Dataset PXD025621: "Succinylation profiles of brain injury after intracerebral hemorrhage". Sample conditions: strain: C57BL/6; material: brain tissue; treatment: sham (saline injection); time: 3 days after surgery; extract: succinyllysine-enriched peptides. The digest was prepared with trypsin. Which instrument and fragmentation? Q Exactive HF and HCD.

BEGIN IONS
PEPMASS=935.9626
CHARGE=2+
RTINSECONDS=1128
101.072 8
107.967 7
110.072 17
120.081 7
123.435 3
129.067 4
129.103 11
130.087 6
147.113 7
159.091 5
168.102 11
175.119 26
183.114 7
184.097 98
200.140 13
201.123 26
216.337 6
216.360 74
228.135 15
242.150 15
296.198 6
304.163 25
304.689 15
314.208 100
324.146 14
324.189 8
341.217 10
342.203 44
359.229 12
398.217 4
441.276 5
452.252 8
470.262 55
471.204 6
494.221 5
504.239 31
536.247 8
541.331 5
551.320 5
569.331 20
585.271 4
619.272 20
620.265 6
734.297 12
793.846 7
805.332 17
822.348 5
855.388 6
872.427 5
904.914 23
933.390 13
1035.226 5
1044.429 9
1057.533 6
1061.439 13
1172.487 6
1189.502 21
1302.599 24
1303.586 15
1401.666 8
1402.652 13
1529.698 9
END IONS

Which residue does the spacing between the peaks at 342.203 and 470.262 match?
Measured gap 128.059 versus residue mass 128.059: a match to glutamine (Q).

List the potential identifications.
K[+100.0160]IQVLQQQADDAEER [99%]

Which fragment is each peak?
175.119 [y1], 304.163 [y2], 504.239 [y4], 619.272 [y5], 734.297 [y6], 805.332 [y7], 933.390 [y8], 1061.439 [y9], 1189.502 [y10], 1302.599 [y11], 1401.666 [y12], 1529.698 [y13], 342.203 [b2], 470.262 [b3], 569.331 [b4], 1044.429 [y9-NH3], 1172.487 [y10-NH3], 324.189 [b2-H2O], 452.252 [b3-H2O], 551.320 [b4-H2O], 201.123 [a1], 314.208 [a2], 541.331 [a4], 200.140 [internal QV-CO], 228.135 [internal QV], 242.150 [internal IQ], 341.217 [internal IQV], 101.072 [immonium Q]

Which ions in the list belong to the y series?
y1, y2, y4, y5, y6, y7, y8, y9, y10, y11, y12 and y13.

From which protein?
Tropomyosin 3, related sequence 7 (Tpm3-rs7, D3Z2H9), residues 13 to 27; number of other genes with the same peptide: 1.